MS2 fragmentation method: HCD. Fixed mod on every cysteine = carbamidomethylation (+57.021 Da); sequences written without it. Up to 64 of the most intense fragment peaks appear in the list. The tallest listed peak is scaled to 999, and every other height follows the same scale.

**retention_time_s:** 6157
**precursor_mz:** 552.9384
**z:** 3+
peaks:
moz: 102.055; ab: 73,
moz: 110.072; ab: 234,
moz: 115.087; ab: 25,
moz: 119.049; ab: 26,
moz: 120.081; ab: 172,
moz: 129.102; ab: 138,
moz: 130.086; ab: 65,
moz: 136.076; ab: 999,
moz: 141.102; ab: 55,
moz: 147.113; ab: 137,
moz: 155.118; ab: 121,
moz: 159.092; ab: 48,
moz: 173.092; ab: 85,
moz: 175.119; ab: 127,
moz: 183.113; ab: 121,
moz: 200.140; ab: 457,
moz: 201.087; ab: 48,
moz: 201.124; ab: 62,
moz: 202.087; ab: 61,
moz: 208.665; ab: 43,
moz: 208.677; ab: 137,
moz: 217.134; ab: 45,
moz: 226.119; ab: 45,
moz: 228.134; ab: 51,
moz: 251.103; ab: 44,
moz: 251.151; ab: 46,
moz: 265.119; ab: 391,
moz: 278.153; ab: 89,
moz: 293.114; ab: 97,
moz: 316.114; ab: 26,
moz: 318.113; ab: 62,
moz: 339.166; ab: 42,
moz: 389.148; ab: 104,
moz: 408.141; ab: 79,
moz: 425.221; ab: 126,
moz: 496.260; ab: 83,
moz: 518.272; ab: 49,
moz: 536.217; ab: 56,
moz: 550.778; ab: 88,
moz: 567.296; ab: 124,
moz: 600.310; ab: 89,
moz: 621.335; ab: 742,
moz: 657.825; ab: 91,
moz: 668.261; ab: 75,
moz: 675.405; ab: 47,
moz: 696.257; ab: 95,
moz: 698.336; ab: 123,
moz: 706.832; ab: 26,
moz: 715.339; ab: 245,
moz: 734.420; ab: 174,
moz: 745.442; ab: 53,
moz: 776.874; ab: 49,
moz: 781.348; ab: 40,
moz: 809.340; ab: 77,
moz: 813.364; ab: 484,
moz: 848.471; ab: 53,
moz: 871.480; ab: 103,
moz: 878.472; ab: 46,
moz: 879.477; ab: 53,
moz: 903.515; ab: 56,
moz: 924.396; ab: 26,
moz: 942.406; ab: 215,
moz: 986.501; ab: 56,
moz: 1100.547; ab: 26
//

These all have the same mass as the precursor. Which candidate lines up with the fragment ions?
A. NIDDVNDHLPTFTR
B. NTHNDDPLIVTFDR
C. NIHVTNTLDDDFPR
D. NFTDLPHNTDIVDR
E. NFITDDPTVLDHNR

It's A: NIDDVNDHLPTFTR. The matched b and y ions number 11 for A, 1 for B, 3 for C, 2 for D and 2 for E.

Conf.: confident, 99%
Explained peaks: y1 (175.119), y5 (621.335), y6 (734.420), y7 (871.480), y8 (986.501), y9 (1100.547), y9++ (550.778), y10++ (600.310), y11++ (657.825), y12++ (715.339), b2 (228.134), y12-NH3++ (706.832), a2 (200.140), imm. H (110.072), imm. F (120.081)
Probably co-isolated: YEDMAAFMK/2 at m/z 553.24, with y1 (147.113), y2 (278.153), b2 (293.114), b3 (408.141), y3 (425.221), y4 (496.260), y5 (567.296), y6 (698.336), y7 (813.364), y8 (942.406)